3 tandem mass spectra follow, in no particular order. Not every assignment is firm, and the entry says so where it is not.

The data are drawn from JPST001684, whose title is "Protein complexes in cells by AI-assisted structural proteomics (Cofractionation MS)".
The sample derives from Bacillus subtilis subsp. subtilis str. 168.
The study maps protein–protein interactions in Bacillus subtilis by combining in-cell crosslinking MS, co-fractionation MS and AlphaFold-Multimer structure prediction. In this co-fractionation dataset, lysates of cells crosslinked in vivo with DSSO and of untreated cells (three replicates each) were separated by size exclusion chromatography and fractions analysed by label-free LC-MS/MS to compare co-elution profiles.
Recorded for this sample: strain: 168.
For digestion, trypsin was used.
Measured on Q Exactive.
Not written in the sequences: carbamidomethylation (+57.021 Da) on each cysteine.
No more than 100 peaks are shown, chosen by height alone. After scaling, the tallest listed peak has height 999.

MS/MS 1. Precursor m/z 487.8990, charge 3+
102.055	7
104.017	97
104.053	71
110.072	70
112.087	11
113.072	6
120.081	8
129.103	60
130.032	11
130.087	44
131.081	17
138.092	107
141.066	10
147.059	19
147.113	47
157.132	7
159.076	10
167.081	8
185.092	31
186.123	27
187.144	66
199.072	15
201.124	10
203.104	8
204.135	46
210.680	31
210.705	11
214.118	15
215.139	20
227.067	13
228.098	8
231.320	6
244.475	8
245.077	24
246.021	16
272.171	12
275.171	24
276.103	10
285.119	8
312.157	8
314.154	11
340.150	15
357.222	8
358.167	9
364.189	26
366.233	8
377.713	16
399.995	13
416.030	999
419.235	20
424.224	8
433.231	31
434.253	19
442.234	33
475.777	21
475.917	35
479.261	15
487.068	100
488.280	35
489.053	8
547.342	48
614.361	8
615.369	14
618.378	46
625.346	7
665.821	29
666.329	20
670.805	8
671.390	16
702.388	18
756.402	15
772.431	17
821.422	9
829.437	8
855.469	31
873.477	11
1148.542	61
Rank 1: TTERM[+15.9949]TYSDVNK via the M+1 peak, 30%
Precursor neutral mass: 1460.675 Da (M+1 peak)
Labelled peaks:
102.055	imm(E)
104.053	imm(M)
112.087	imm(R-NH3)
129.103	y1-H2O
130.087	y1-NH3
131.081	y2 2+
147.113	y1
185.092	b2-H2O
203.104	b2

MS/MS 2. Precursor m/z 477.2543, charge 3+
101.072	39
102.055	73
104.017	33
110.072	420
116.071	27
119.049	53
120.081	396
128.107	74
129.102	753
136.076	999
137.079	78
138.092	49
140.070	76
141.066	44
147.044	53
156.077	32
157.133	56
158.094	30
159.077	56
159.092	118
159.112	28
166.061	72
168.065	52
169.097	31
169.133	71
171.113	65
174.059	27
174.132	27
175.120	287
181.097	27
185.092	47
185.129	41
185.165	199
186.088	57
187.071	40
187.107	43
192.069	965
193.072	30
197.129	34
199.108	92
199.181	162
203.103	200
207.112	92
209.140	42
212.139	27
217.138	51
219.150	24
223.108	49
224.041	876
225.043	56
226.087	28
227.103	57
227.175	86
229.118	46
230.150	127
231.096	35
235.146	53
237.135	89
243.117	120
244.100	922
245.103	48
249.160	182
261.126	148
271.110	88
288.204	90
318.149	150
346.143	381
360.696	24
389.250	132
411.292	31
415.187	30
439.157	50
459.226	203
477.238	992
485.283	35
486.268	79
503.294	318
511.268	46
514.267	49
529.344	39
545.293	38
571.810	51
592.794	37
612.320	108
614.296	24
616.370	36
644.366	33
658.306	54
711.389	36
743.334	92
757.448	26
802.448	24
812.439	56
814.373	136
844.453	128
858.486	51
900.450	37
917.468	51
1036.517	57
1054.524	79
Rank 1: YLVHN[+0.9840]GEINTLR, 90%
Chemical formula: C63H100N18O20
Precursor error: +3.5 ppm
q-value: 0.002
Source protein: Glutamate synthase [NADPH] large chain (gltA, P39812)
Precursor neutral mass: 1428.741 Da
Labelled peaks:
102.055	imm(E)
110.072	imm(H)
136.076	imm(Y)
137.079	imm(Y) isotope
158.094	y1-NH3
175.120	y1
249.160	a2
288.204	y2
389.250	y3
439.157	internal HN[+0.9840]GE
485.283	y4-H2O
486.268	y4-NH3
503.294	y4
616.370	y5
802.448	y7
814.373	b7
900.450	y8-NH3
917.468	y8
1036.517	y9-H2O
1054.524	y9

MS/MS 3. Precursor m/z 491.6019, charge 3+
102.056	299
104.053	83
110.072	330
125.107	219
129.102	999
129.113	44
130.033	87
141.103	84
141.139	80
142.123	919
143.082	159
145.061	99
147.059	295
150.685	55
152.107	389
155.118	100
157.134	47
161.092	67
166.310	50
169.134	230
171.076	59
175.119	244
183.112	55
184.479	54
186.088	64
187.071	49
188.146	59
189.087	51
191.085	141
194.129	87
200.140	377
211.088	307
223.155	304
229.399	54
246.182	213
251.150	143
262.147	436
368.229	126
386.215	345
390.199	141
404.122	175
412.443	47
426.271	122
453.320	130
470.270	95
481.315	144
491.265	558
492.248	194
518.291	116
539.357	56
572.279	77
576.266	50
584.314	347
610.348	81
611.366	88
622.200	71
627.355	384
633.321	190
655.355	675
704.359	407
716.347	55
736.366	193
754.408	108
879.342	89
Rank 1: ERIANAIADKNEK via the M+1 peak, 99%
Chemical formula: C61H106N20O22
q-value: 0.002
Source protein: Phenylalanine--tRNA ligase alpha subunit (pheS, P17921)
Precursor neutral mass: 1471.784 Da (M+1 peak)
Labelled peaks:
102.056	a1
129.102	y1-H2O
129.113	imm(R)
390.199	y3
470.270	b4
491.265	parent 3+
518.291	y4
584.314	b5
627.355	a6
633.321	y5
655.355	b6
704.359	y6